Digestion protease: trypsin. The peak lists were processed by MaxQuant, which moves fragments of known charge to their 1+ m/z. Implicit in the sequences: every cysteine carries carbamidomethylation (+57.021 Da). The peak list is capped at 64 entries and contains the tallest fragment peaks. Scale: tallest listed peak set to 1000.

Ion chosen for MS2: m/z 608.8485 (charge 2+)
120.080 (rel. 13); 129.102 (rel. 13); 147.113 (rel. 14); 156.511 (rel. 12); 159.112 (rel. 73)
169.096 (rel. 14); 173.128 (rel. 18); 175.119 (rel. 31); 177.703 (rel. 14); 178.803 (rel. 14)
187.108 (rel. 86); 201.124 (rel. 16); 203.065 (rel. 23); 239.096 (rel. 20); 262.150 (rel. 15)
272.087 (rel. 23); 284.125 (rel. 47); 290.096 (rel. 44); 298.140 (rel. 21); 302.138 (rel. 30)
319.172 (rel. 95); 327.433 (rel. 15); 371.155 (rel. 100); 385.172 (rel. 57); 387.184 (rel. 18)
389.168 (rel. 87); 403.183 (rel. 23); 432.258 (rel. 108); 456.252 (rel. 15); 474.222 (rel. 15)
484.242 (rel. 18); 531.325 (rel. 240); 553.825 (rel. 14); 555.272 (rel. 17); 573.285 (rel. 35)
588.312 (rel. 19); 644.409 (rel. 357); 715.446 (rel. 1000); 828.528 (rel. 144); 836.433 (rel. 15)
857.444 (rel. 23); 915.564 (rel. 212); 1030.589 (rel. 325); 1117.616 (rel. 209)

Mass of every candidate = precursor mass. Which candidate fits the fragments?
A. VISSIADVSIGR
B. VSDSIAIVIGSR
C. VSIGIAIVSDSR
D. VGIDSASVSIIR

VSDSIAIVIGSR (B). For the b and y ions, the match counts are 4 for A, 15 for B, 5 for C and 2 for D.

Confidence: almost certain
Peak identities: 175.119 is y1 | 262.150 is y2 | 319.172 is y3 | 432.258 is y4 | 531.325 is y5 | 644.409 is y6 | 715.446 is y7 | 828.528 is y8 | 915.564 is y9 | 1030.589 is y10 | 1117.616 is y11 | 187.108 is b2 | 302.138 is b3 | 389.168 is b4 | 573.285 is b6 | 169.096 is b2-H2O | 284.125 is b3-H2O | 371.155 is b4-H2O | 484.242 is b5-H2O | 555.272 is b6-H2O | 159.112 is a2 | 173.128 is int(SI-CO) | 201.124 is int(SI) | 203.065 is int(SD) | 272.087 is int(SDS-H2O) | 290.096 is int(SDS) | 387.184 is int(DSIA) | 403.183 is int(SDSI)